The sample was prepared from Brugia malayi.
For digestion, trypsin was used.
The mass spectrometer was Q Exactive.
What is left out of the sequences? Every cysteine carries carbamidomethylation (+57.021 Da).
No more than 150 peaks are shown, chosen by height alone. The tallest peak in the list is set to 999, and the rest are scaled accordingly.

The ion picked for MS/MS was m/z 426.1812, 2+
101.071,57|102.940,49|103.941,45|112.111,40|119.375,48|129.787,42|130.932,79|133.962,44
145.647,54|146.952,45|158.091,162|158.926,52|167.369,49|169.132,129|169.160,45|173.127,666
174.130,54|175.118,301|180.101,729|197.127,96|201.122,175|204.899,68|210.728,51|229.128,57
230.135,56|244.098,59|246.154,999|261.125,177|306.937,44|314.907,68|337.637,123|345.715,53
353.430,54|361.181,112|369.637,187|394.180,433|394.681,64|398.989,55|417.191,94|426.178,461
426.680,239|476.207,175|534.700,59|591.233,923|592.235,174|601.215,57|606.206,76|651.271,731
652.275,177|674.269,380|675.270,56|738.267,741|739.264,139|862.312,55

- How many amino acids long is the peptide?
  A total of 7 residues.

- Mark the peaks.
  246.154 = y2, 591.233 = y5, 738.267 = y6, 426.178 = parent²⁺, 394.180 = parent-CH4SO²⁺, 674.269 = y6-CH4SO, 175.118 = y1, 426.680 = parent²⁺ iso1, 369.637 = y6²⁺, 261.125 = b2, 476.207 = y4, 592.235 = y5 iso1, 158.091 = y1-NH3, 739.264 = y6 iso1, 337.637 = y6-CH4SO²⁺, 361.181 = y3, 197.127 = b2-CH4SO, 606.206 = b5, 394.681 = parent-CH4SO²⁺ iso1, 229.128 = y2-NH3, 675.270 = y6-CH4SO iso1

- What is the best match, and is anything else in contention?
  IM[Oxidation]DDDAR [confident, 99%]

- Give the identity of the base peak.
  The peak at m/z 246.154 is the ion y2, which here means the last 2 residues (AR), charge 1+.